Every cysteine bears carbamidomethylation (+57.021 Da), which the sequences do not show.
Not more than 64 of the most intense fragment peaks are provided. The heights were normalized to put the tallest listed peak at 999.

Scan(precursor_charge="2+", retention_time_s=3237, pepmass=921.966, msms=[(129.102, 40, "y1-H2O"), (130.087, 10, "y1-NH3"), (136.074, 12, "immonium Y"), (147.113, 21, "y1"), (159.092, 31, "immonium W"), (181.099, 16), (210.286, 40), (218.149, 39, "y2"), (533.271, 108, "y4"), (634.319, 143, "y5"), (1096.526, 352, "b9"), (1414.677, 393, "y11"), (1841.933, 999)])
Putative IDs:
#1 KAQTEEFYVITWEAK | 90%
Modified residues: none; Calculated mass: 1841.9200 Da; Share of listed intensity explained: 52%; From protein: Photosystem I reaction center subunit II, chloroplastic (psaD, Q39615); Residues: 77-91; Taxon: Chlamydomonas reinhardtii; Neutral mass: 1841.917 Da; Stretches of unproven order: K1-T4, E5-V9, W12-E13

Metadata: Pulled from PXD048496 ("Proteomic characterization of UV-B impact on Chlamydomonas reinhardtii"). The sample was sourced from Chlamydomonas reinhardtii. Recorded for this sample: material: cells, membrane-enriched pellet; treatment: UV-B; time: 16 h; medium: High Salt Medium. Digest: trypsin. The instrument used was Q Exactive HF.